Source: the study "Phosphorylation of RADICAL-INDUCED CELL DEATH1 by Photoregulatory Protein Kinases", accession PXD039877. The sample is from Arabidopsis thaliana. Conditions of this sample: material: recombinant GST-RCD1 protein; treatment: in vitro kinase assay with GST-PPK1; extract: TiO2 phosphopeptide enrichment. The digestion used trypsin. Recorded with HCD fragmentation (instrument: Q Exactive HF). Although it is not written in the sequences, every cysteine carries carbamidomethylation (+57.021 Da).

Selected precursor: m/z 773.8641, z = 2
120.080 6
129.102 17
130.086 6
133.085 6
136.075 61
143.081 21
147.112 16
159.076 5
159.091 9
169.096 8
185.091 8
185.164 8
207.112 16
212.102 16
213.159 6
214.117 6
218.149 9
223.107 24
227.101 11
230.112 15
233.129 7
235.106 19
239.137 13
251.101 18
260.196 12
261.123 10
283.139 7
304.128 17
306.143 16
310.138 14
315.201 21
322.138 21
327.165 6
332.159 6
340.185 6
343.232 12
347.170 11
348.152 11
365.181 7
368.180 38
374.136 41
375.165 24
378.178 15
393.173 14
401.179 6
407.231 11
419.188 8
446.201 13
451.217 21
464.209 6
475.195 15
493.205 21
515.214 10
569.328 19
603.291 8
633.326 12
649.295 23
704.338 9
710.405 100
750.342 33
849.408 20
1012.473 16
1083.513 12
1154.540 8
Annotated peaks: 147.112 is y1 +K; 218.149 is y2 +A; 378.178 is y3 +C; 493.205 is y4 +S(fo); 649.295 is y6 +GV; 750.342 is y7 +T; 849.408 is y8 +V; 1012.473 is y9 +Y; 1083.513 is y10 +A; 1154.540 is y11 +A; 143.081 is b2 +AA; 230.112 is b3 +S; 393.173 is b4 +Y; 464.209 is b5 +A; 129.102 is y1-H2O; 130.086 is y1-NH3; 475.195 is y4-H2O; 212.102 is b3-H2O; 375.165 is b4-H2O; 446.201 is b5-H2O; 365.181 is a4; 304.128 is ASY-H2O internal; 306.143 is YAA internal; 322.138 is ASY internal; 136.075 is imm Y
Candidate peptides:
- AASYAAYVTGVS(fo)CAK (confidence 0.90)
Modifications: formylation on S12
Explained intensity: 44%
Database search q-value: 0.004
Precursor neutral mass: 1545.714 Da
Order not fixed by the main ion series: G10-V11